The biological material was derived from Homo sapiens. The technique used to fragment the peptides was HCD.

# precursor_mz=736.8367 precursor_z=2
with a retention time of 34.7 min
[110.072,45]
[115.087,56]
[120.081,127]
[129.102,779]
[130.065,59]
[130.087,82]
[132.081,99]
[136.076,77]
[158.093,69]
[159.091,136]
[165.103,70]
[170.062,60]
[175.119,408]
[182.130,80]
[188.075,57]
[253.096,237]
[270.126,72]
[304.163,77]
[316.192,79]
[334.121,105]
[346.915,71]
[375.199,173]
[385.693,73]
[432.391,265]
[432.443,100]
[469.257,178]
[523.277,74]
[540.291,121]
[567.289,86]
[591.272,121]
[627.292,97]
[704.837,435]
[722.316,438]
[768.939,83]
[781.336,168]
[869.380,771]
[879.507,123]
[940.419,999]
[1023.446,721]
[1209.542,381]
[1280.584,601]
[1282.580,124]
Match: KAWM(+15.99)AFMSEAER (confidence 99%)
Theoretical neutral mass: 1471.6588 Da | Mass error: +0.0 ppm | From protein: Protein kinase C and casein kinase substrate in neurons protein 2 (PACSIN2, Q9UNF0) | Position in protein: 81-92 | Species: Homo sapiens | Observed mass: 1471.659 Da
Annotation: imm F (120.081), y1-NH3 (158.093), imm W (159.091), y1 (175.119), b2-H2O (182.130), y2 (304.163), y3 (375.199), b4-CH4SO (469.257), b5-CH4SO (540.291), y5 (591.272), parent-CH4SO(2+) (704.837), y6 (722.316), y7 (869.380), y8 (940.419), y10-CH4SO (1209.542)